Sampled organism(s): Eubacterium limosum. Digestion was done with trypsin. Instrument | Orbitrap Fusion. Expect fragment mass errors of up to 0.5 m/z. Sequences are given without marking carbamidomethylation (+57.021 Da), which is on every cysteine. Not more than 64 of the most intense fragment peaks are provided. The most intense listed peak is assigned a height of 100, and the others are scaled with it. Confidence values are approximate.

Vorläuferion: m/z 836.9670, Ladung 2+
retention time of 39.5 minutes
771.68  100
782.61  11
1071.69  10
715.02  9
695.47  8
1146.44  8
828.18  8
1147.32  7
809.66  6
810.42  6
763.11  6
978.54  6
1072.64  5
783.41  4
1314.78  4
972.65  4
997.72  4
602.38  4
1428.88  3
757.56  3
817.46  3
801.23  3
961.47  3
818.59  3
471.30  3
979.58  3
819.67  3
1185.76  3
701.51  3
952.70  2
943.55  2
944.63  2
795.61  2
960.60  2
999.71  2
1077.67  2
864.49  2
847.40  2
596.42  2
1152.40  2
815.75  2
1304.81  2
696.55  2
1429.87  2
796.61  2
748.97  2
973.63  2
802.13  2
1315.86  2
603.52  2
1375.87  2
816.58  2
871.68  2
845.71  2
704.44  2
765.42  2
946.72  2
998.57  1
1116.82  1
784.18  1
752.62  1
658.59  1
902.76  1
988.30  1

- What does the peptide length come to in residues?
  16 residues in total.

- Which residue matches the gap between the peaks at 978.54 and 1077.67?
  Subtraction gives 99.13, which matches the residue mass of valine (V) (99.07).

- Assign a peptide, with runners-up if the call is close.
  LIAAGGLVNYVNENLI (very strong)

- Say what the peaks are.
  602.38: y5, 701.51: y6, 864.49: y7, 978.54: y8, 1077.67: y9, 1304.81: y12, 596.42: b7, 695.47: b8, 809.66: b9, 972.65: b10, 1071.69: b11, 1185.76: b12, 1314.78: b13, 471.30: y4-NH3, 847.40: y7-NH3, 960.60: y8-H2O, 961.47: y8-NH3, 715.02: y14-H2O 2+ or b14 2+, 771.68: y15-H2O 2+ or b15 2+, 828.18: precursor-H2O 2+, 603.52: y5 isotope, 696.55: b8 isotope, 973.63: b10 isotope, 979.58: y8 isotope, 1072.64: b11 isotope, 1315.86: b13 isotope

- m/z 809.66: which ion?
  The ion b9 gives the peak at m/z 809.66; it corresponds to the first 9 residues (LIAAGGLVN), charge 1+.